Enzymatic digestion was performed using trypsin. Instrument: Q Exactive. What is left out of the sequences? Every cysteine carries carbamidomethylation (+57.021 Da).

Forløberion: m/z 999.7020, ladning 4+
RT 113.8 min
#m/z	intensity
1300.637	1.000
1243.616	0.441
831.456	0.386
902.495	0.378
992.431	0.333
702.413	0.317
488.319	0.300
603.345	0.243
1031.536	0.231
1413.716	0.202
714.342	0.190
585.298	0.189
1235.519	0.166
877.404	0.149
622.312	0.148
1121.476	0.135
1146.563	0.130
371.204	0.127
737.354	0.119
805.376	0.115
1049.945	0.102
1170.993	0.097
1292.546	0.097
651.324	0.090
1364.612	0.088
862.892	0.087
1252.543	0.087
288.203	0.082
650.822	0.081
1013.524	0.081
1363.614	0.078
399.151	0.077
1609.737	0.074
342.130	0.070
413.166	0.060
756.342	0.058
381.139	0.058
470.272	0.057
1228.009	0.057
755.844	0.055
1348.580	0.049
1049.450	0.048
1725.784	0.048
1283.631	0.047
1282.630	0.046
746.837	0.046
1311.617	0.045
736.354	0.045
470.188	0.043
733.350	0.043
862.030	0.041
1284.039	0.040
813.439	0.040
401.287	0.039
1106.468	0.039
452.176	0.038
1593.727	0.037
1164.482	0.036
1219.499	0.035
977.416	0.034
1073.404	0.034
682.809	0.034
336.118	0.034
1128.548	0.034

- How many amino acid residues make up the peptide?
  Its length is 35 residues.

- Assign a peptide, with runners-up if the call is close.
  RVDVDEYDENKFVDEEDGGENQLGPDEAEVDSLIR
Confidence: 0.99

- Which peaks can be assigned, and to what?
  288.203 = y2, 401.287 = y3, 488.319 = y4, 603.345 = y5, 702.413 = y6, 831.456 = y7, 902.495 = y8, 1031.536 = y9, 1146.563 = y10, 1243.616 = y11, 622.312 = y11++, 1300.637 = y12, 650.822 = y12++, 1413.716 = y13, 371.204 = b3, 470.272 = b4, 585.298 = b5, 714.342 = b6, 877.404 = b7, 992.431 = b8, 1121.476 = b9, 1235.519 = b10, 1363.614 = b11, 755.844 = b12++, 1609.737 = b13, 805.376 = b13++, 862.892 = b14++, 1049.450 = b17++, 1106.468 = b19++, 1170.993 = b20++, 1228.009 = b21++, 1348.580 = b23++, 813.439 = y7-H2O, 1013.524 = y9-H2O, 1128.548 = y10-H2O, 1282.630 = y12-H2O, 746.837 = b12-H2O++, 1219.499 = b21-NH3++, 342.130 = int PDE, 399.151 = int GPDE, 413.166 = int PDEA, 651.324 = y12++ isotope, 756.342 = b12++ isotope, 1049.945 = b17++ isotope, 1283.631 = y12-H2O isotope, 1364.612 = b11 isotope

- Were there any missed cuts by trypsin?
  2 found, after R1 and K11.

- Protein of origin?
  Actin-related protein 2/3 complex subunit 5 (A0A8C4D8L2), residues 12 to 46.

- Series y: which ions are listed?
  y2, y3, y4, y5, y6, y7, y8, y9, y10, y11, y12 and y13.